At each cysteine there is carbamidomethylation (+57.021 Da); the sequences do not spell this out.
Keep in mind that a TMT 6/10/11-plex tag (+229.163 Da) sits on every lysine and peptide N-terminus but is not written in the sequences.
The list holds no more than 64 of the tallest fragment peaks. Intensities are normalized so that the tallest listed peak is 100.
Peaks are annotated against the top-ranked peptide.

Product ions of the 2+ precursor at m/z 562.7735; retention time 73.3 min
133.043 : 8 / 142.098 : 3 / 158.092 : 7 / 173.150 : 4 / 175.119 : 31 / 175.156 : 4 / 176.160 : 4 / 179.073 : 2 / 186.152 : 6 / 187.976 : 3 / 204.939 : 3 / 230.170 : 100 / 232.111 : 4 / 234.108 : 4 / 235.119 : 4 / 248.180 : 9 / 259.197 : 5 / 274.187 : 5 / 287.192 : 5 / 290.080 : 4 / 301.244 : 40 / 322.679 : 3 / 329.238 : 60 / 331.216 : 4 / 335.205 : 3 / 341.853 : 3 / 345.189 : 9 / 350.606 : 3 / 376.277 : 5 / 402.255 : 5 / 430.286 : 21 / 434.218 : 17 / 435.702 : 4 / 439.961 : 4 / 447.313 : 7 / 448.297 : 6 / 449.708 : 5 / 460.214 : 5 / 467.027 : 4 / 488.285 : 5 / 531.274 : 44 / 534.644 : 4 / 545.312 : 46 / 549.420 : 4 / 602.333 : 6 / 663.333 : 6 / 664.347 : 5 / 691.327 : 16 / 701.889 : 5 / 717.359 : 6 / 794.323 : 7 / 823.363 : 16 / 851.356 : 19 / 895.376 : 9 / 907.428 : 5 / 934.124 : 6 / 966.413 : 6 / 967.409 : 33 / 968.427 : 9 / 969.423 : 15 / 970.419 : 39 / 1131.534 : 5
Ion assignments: 133.04 -> immonium C(cam), 158.09 -> y1-NH3, 175.12 -> y1, 230.17 -> cleaved tag, 274.19 -> y2, 331.22 -> b1, 402.26 -> b2, 434.22 -> y3, 663.33 -> a4, 691.33 -> b4, 794.32 -> y6, 823.36 -> a5, 851.36 -> b5
Rank 1: TACECVR
Posterior probability: 0.95
Other candidates: none found
Modifications: only the fixed ones
Chemical formula: C41[13C]4H78N13[15N]O15S2
Calculated monoisotopic mass: 1123.5317 Da
Bond coverage: 5 of 6
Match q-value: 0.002
Protein's organism: Homo sapiens
Order not fixed by the main ion series: C3-E4

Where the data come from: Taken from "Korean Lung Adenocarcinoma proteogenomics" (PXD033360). The sample under study is from Homo sapiens. Sample details: material: lung tissue; clinical group: never-smoker lung adenocarcinoma without EGFR or ALK alteration; extract: tryptic peptides, high-pH reversed-phase fraction, global proteome; fraction: 16. Protease for the digest: trypsin. Acquisition: HCD on Q Exactive.